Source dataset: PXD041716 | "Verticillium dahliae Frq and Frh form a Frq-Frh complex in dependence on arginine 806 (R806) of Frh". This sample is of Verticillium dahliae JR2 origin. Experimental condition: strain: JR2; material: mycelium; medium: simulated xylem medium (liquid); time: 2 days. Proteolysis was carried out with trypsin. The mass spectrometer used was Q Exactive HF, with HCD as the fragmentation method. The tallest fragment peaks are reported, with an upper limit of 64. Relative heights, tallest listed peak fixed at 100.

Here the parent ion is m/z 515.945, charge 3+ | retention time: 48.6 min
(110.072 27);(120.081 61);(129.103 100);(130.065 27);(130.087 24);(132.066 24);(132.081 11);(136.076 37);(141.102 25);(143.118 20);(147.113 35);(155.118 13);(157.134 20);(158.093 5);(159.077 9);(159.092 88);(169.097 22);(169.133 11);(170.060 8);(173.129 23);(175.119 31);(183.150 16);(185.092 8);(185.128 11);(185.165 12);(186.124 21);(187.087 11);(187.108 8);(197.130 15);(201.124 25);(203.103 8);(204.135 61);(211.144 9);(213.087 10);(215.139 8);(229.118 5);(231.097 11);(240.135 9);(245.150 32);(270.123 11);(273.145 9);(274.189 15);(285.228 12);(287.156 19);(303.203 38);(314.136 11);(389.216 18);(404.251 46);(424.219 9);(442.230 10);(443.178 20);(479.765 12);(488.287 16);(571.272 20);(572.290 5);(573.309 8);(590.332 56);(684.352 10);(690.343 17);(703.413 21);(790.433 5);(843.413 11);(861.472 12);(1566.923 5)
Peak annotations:
m/z 147.113: y1
m/z 204.135: y2
m/z 303.203: y3
m/z 404.251: y4
m/z 590.332: y5
m/z 703.413: y6
m/z 215.139: b2
m/z 201.124: b3++
m/z 843.413: b7
m/z 129.103: y1-H2O
m/z 130.087: y1-NH3
m/z 186.124: y2-H2O
m/z 187.108: y2-NH3
m/z 573.309: y5-NH3
m/z 287.156: y5-NH3++
m/z 197.130: b2-H2O
m/z 314.136: int. PDT
m/z 443.178: int. PDTE
m/z 159.092: imm(W)
Peptide candidates: {"TLK[+58.0055]PDTEIWTVGK": 0.65}
Measured neutral mass: 1544.813 Da